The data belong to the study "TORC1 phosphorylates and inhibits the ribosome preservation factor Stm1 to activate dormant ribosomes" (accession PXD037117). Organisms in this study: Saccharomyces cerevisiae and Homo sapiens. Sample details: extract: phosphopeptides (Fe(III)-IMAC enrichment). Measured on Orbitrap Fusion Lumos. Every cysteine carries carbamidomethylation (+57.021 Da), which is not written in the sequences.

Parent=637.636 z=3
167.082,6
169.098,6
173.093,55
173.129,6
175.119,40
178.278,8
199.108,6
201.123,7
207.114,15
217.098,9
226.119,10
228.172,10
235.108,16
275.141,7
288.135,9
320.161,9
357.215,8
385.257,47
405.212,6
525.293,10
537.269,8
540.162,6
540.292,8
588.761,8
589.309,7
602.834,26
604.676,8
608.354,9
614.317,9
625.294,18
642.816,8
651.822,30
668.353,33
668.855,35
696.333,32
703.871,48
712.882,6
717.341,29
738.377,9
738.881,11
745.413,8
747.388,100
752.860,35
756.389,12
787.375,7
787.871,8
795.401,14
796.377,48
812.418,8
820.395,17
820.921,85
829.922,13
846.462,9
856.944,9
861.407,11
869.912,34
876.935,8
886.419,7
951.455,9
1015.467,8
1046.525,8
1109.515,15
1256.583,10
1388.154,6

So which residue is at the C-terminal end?
R, that is, arginine.

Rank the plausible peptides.
TAFSAMTQNPRPGS[+79.9663]PLR
ID confidence: secure, 98%
Alternatives: none

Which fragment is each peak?
173.093 = b2, 175.119 = y1, 207.114 = internal-FS-CO, 217.098 = internal-FS-H2O, 235.108 = internal-FS, 320.161 = b3, 385.257 = y3, 537.269 = y9²⁺, 602.834 = y11-H3PO4²⁺, 608.354 = y6-H3PO4, 642.816 = b12-H2O²⁺, 651.822 = b12²⁺, 668.353 = y12-H3PO4²⁺, 668.855 = y12-H3PO4²⁺ isotope, 703.871 = y13-H3PO4²⁺, 717.341 = y12²⁺, 747.388 = y14-H3PO4²⁺, 752.860 = y13²⁺, 787.375 = y14-H2O²⁺, 787.871 = y14-H2O²⁺ isotope, 796.377 = y14²⁺, 820.921 = y15-H3PO4²⁺, 869.912 = y15²⁺